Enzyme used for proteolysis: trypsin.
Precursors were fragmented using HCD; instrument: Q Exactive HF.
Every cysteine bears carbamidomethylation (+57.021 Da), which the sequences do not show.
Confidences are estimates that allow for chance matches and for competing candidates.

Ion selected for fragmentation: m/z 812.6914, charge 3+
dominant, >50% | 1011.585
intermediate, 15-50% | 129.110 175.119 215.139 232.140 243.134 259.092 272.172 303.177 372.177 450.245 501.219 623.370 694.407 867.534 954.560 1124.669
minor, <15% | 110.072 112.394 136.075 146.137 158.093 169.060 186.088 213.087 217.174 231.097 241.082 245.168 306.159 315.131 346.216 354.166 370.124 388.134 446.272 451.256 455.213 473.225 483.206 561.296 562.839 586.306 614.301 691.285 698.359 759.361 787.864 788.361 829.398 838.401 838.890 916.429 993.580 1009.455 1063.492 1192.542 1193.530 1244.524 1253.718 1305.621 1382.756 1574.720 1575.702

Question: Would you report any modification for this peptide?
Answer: No modifications to list.

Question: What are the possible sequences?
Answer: NAETCNATGPDLEFSMHDGTIR (very high, 99%)

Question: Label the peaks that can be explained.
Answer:
175.12 → y1
446.27 → y4
561.30 → y5
698.36 → y6
829.40 → y7
916.43 → y8
1063.49 → y9
1192.54 → y10
1305.62 → y11
759.36 → y13++
1574.72 → y14
787.86 → y14++
838.40 → y15++
186.09 → b2
315.13 → b3
1244.52 → b12
169.06 → b2-NH3
158.09 → a2
110.07 → Imm-H
788.36 → y14++ M+1

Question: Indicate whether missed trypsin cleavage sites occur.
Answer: Zero.